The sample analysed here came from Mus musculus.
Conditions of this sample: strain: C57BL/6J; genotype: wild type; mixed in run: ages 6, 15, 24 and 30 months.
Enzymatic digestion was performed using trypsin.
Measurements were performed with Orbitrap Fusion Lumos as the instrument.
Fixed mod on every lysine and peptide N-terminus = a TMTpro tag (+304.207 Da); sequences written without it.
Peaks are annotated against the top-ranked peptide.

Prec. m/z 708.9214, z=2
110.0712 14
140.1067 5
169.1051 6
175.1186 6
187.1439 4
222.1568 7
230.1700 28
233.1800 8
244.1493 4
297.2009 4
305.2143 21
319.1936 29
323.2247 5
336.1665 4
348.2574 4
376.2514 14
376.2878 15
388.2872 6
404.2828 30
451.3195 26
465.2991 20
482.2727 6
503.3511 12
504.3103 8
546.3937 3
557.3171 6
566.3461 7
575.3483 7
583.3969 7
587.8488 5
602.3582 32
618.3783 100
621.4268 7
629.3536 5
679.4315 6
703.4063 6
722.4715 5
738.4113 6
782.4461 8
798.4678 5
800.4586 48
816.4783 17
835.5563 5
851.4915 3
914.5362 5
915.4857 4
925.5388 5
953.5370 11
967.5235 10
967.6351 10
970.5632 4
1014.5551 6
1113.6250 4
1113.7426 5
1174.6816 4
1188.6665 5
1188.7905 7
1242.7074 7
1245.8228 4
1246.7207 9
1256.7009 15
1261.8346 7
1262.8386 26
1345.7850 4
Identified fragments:
ion	m/z
y_1	451.3195
intact tag	305.2143
b_1	376.2514
b_2	504.3103
b_3	575.3483
y_2	566.3461
b_4	738.4113
y_3	679.4315
a_1	348.2574
b_5	851.4915
Interpretation: AQAYLDK (0.90)
Modifications: only the fixed ones
Chemical formula: C52[13C]14H107N11[15N]4O18
Theoretical neutral mass: 1415.8270 Da
Mass error: +0.9 ppm
Explained intensity: 14%
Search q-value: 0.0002
Neutral mass: 1415.828 Da